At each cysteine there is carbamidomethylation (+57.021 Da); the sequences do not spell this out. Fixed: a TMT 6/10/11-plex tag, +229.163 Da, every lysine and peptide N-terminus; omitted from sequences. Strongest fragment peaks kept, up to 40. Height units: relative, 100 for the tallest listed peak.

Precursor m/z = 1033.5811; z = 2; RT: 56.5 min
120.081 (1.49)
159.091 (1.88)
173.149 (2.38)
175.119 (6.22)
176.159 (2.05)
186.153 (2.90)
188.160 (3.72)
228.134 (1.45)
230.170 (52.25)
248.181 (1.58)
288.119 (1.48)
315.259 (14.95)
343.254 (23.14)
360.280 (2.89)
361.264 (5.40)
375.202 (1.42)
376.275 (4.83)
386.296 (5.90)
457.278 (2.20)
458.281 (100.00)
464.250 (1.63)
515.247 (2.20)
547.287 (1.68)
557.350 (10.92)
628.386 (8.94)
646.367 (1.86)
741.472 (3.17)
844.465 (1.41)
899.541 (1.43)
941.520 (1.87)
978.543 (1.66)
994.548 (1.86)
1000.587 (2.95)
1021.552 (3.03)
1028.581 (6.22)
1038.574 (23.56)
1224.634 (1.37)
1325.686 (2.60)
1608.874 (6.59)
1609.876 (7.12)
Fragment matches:
175.119	y1+
646.367	y5+
844.465	y7+
941.520	y8+
1038.574	y9+
1224.634	y11+
1325.686	y12+
1608.874	y15+
343.254	b1+
458.281	b2+
557.350	b3+
628.386	b4+
741.472	b5+
899.541	b7+
1028.581	b8+
1021.552	y9-NH3+
315.259	a1+
1000.587	a8+
288.119	int(TGE)
464.250	int(PPPTA)
159.091	imm. W
230.170	whole tag
1609.876	y15+ isotope
Candidate sequences:
#1 LDVAITGEPPPTATWLR	very strong
Mods: only the fixed ones; Elemental formula: C92[13C]4H153N22[15N]O27; Precursor mass error: +3.2 ppm; Explained intensity: 86%; Bonds covered: 12 of 16; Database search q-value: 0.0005; Precursor neutral mass: 2065.148 Da

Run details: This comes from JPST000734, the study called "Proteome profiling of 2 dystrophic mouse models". The biological material was derived from Mus musculus. Sample conditions: strain: C57BL/6 background; material: tibialis anterior muscle; health: mixed: healthy and Duchenne muscular dystrophy models; time: 80 weeks of age; multiplexed genotypes: wild type, mdx, mdx52 (3 mice each); fraction: IEF fraction 24. The proteins were cleaved with trypsin. Setup: Q Exactive, HCD.